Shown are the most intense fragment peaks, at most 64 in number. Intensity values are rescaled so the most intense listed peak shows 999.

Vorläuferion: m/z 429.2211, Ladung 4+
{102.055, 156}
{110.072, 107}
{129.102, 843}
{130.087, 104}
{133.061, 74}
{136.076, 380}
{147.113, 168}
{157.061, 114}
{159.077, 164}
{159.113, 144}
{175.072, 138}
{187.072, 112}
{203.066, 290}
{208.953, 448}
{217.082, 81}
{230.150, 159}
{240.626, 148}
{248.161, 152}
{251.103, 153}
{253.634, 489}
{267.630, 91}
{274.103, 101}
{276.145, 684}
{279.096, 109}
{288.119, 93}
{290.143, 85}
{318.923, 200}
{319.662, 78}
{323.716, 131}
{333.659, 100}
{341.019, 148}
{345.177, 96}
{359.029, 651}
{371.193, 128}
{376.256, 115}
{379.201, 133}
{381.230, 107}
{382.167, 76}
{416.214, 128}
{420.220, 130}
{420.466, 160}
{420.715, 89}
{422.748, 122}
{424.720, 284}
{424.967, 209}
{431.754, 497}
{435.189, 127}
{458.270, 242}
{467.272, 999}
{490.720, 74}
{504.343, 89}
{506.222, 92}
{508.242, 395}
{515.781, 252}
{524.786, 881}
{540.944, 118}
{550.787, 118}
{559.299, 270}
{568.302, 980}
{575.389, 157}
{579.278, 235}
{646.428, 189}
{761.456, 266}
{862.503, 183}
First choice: TKDYASDATDAAKKTK, 0.99
Molecular formula: C72H120N20O28
Monoisotopic mass: 1712.8581 Da
Error: -1.6 ppm
Matched intensity: 68%
Backbone bonds with an ion: 13 of 15
Peak annotations: 129.10 is y1-H2O | 130.09 is y1-NH3 | 136.08 is imm(Y) | 147.11 is y1 | 159.08 is internal AS | 175.07 is internal SD-CO | 187.07 is internal DA | 203.07 is internal SD | 217.08 is internal TD | 230.15 is b2 | 248.16 is y2 | 251.10 is internal DY-CO | 274.10 is internal ASD | 279.10 is internal DY | 288.12 is internal DAT | 290.14 is b5++ | 323.72 is y6++ | 333.66 is b6++ | 345.18 is b3 | 376.26 is y3 | 379.20 is y11+++ | 381.23 is y7++ | 382.17 is b7-H2O++ | 422.75 is y8-H2O++ | 424.72 is parent-H2O++++ | 424.97 is parent-NH3++++ | 431.75 is y8++ | 458.27 is y9-H2O++ | 467.27 is y9++ | 508.24 is b4 | 515.78 is y10-H2O++ | 524.79 is y10++ | 559.30 is y11-H2O++ | 568.30 is y11++ | 575.39 is y5 | 579.28 is b5 | 646.43 is y6 | 761.46 is y7 | 862.50 is y8

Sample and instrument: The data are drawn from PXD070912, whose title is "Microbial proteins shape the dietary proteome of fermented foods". Recorded for this sample: material: tempeh; extract: SDS lysate, S-Trap tryptic peptides. The enzyme used for digestion was trypsin. Recorded with HCD fragmentation (instrument: Orbitrap Exploris 480).